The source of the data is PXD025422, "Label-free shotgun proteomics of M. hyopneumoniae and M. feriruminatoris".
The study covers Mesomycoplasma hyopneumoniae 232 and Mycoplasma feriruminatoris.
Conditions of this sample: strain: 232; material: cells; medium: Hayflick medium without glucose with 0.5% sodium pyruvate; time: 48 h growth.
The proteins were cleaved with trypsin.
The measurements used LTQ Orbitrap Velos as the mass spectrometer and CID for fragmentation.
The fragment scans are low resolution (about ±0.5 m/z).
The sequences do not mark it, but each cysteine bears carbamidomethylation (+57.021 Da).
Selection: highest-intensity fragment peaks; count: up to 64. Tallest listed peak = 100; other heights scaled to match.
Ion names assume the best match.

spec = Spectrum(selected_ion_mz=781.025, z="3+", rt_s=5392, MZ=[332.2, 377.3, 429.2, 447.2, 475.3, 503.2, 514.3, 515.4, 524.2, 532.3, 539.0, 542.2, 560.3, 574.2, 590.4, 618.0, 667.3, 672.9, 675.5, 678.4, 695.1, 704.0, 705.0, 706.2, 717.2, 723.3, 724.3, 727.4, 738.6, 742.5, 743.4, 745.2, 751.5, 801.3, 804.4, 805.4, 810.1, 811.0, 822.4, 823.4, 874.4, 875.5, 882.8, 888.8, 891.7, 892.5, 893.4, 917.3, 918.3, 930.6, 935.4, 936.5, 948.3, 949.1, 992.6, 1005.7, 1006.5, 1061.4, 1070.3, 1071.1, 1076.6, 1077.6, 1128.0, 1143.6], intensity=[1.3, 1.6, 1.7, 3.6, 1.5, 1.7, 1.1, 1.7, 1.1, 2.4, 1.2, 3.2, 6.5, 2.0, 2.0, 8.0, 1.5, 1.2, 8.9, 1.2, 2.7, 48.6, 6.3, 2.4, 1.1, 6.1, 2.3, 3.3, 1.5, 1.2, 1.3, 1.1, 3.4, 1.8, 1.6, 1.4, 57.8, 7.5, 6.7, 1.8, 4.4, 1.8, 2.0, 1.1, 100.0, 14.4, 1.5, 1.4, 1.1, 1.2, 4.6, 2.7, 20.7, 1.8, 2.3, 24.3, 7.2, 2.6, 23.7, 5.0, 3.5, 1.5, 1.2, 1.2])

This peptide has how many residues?
Number of residues: 21.

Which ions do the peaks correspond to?
y(6)+ at 727.4; y(7)+ at 874.4; y(9)+ at 1076.6; y(10)++ at 574.2; y(11)++ at 618.0; y(12)++ at 675.5; y(13)++ at 704.0; y(15)++ at 810.1; y(16)++ at 891.7; y(17)++ at 948.3; y(19)++ at 1070.3; b(4)+ at 447.2; b(5)+ at 560.3; b(6)+ at 723.3; b(7)+ at 822.4; b(8)+ at 935.4; b(9)+ at 992.6; y(14)-H2O++ at 751.5; b(5)-H2O+ at 542.2; y(18)++ or y(8)+ at 1005.7; b(6)+ isotope at 724.3; b(7)+ isotope at 823.4; y(7)+ isotope at 875.5; b(8)+ isotope at 936.5; y(9)+ isotope at 1077.6

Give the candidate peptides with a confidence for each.
SDEDLYVIGDSAAMFHNVTEK
P(correct): 0.99

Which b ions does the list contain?
b4, b5, b6, b7, b8 and b9.

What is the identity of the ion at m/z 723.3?
m/z 723.3 is assigned as b(6)+, that is, the first 6 residues (SDEDLY), charge 1+.

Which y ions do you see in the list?
y6, y7, y9, y10, y11, y12, y13, y15, y16, y17 and y19.

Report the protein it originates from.
NADH oxidase (NOxase) (nox, Q601A3, Mesomycoplasma hyopneumoniae), residues 275 to 295.